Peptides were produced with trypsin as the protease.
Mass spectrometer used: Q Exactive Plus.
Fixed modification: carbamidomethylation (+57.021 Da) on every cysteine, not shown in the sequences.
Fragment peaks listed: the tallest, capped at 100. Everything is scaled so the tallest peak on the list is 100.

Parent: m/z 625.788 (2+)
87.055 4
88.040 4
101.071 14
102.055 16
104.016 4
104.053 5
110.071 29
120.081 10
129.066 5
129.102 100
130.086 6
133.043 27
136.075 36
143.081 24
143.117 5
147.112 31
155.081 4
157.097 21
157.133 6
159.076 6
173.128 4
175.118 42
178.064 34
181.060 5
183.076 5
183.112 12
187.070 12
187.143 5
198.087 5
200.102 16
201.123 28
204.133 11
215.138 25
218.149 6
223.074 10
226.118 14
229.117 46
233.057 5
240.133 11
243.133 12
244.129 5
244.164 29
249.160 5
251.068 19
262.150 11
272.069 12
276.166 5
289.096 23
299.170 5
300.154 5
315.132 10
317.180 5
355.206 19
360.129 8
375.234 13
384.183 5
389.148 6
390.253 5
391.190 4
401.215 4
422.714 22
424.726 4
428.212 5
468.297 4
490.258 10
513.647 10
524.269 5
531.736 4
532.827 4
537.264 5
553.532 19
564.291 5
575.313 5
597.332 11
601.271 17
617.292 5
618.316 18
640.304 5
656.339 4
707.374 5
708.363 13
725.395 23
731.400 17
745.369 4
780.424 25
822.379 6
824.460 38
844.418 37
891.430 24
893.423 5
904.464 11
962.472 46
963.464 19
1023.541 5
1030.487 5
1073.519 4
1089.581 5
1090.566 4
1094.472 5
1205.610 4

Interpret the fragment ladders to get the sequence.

The precursor at m/z 625.788, charge 2+, has a neutral mass of 1249.561 Da.

The y ions, taken from the C-terminus, build up from water plus a proton (19.018):
y1 175.118: +156.100 = R
y2 276.166: +101.048 = T
y3 375.234: +99.068 = V
y4 490.258: +115.024 = D
y5 618.316: +128.058 = Q
y6 731.400: +113.084 = L/I
y7 891.430: +160.030 = C(+57.02)
y8 962.472: +71.042 = A
Whole peptide (MH+) minus the last y ion: 288.10 = a gap that may be C(+57.02) + Q (this step gives no order)

The b ions, taken from the N-terminus, build up from a proton (1.007):
b2 289.096: +288.089 = a gap that may be C(+57.02) + Q (this step gives no order)
b3 360.129: +71.033 = A

So far the sequence reads [288.089]ACLQDVTR, with masses in place of the unread parts. Mass does not tell L from I, so L stands for either.

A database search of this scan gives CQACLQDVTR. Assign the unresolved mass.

- C(cam)Q: calculated 288.089, observed 288.089
The whole peptide comes to 1249.554 Da, against 1249.561 measured.

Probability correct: 0.90
Peaks accounted for:
imm D 88.04
imm Q 101.07
a1 133.04
y1 175.12
b2-17 272.07
y2 276.17
b2 289.10
b3 360.13
y3 375.23
y4 490.26
y5 618.32
y6 731.40
y7 891.43
y8 962.47
Likely interfering peptide: LDAQVQELHAK [z=2] - y1 147.11, y2 218.15, b2 229.12, b3 300.15, y3 355.21, b4 428.21, y5 597.33, y6 725.40, y7 824.46